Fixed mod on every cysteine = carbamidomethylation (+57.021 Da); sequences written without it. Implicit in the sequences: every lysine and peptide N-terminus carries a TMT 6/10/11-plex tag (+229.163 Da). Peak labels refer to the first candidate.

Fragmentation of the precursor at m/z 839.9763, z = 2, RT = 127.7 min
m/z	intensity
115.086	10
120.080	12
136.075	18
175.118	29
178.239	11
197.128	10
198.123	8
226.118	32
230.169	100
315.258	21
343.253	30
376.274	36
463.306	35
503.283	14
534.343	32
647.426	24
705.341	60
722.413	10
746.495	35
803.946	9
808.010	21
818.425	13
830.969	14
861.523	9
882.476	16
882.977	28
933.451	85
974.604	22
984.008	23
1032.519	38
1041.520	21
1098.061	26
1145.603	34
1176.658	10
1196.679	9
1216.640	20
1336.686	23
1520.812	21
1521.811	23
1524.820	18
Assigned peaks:
376.274: y1
463.306: y2
534.343: y3
647.426: y4
746.495: y5
861.523: y6
974.604: y7
1176.658: y9
1336.686: y10
343.253: b1
503.283: b2
705.341: b4
818.425: b5
933.451: b6
1032.519: b7
1145.603: b8
1216.640: b9
315.258: a1
830.969: p-H2O++
230.169: cleaved tag
Ranked matches:
1. ICSDLDVLASK, probability 0.99
Modified residues: only the fixed ones
Chemical formula: C67[13C]8H129N15[15N]2O23S
Calculated monoisotopic mass: 1677.9377 Da
Explained intensity: 65%
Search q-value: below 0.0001
Protein match: Propionyl-CoA carboxylase beta chain, mitochondrial (PCCB, A0ABI7ZH36)
Protein positions: 607-617
Neutral mass: 1677.938 Da

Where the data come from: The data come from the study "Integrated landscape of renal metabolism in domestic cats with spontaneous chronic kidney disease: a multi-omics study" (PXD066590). The sample was sourced from Felis catus. Sample conditions: material: kidney cortex. Digestion enzyme: trypsin. MS instrument: Orbitrap Fusion Lumos.